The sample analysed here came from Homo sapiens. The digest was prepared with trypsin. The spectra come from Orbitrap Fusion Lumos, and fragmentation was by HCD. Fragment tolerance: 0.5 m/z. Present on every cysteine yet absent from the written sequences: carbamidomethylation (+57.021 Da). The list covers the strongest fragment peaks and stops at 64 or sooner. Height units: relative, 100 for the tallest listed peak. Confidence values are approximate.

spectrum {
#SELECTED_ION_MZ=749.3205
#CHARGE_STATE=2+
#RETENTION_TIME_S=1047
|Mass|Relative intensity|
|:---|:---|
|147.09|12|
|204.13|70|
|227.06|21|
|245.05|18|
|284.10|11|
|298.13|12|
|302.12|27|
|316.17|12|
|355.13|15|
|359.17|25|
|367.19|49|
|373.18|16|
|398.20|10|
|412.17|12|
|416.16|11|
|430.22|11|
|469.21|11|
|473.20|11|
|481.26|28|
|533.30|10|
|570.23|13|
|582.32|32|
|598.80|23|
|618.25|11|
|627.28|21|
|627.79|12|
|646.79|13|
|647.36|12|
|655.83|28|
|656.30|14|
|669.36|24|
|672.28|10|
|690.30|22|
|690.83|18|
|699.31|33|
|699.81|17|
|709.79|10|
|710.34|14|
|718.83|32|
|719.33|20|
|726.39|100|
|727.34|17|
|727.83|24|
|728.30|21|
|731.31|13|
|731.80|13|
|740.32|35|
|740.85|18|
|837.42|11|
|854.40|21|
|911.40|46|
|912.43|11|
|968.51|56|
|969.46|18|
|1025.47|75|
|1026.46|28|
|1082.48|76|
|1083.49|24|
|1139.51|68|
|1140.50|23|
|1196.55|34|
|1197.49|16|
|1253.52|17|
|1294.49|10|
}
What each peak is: y1 (147.09), y2 (204.13), y3 (367.19), y4 (481.26), y5 (582.32), y6 (669.36), y7 (726.39), y8 (854.40), y9 (911.40), y10 (968.51), y11 (1025.47), y12 (1082.48), y13 (1139.51), y14 (1196.55), y14²⁺ (598.80), y15 (1253.52), y15²⁺ (627.28), y16²⁺ (655.83), y17²⁺ (699.31), b3 (245.05), b4 (302.12), b5 (359.17), b6 (416.16), b7 (473.20), b16 (1294.49), y8-NH3 (837.42), b3-H2O (227.06), b4-H2O (284.10), b6-H2O (398.20), y13²⁺ or b9-NH3 (570.23), parent-H2O²⁺ (740.32), y7 isotope (727.34), y9 isotope (912.43), y10 isotope (969.46), y11 isotope (1026.46), y12 isotope (1083.49), y13 isotope (1140.50), y14 isotope (1197.49)
Putative IDs:
#1 [+43.0058]-GSGGGGGGGGQGSTNYGK (prob. 0.60)